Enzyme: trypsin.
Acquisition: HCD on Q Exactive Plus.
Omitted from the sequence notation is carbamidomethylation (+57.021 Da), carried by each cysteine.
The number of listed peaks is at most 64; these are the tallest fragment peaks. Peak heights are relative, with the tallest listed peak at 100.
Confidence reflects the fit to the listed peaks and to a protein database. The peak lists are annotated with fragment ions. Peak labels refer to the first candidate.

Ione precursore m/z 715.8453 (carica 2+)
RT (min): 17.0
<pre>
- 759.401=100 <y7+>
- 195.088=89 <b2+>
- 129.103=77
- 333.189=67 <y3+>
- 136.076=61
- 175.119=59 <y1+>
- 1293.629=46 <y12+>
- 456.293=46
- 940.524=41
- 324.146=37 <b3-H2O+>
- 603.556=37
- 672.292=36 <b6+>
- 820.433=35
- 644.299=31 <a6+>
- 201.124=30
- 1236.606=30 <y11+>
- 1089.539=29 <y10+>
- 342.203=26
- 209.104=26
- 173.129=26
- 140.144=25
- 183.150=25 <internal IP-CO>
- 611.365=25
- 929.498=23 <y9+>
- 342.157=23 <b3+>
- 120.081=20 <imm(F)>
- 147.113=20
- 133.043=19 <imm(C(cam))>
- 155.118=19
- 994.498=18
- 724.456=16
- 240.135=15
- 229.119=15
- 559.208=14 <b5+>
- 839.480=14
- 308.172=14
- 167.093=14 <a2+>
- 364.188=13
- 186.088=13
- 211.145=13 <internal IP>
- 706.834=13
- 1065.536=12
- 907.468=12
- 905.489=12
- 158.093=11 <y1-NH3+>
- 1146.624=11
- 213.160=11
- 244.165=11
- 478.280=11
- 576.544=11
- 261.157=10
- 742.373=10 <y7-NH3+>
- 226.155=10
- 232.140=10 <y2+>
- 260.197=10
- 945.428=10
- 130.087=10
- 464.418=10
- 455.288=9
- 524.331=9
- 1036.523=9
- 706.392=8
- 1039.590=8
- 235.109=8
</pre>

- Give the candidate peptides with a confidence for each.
  HGFCGIPITDTGR (firm, 99%)
Apparently also in the isolation window: KPTDGASSSNCVTDISHLVR (3+, m/z 715.35): 226.155 [b2+]; 524.331 [y4+]; 611.365 [y5+]; 839.480 [y7+]; 940.524 [y8+]; 945.428 [b10+]; 1039.590 [y9+]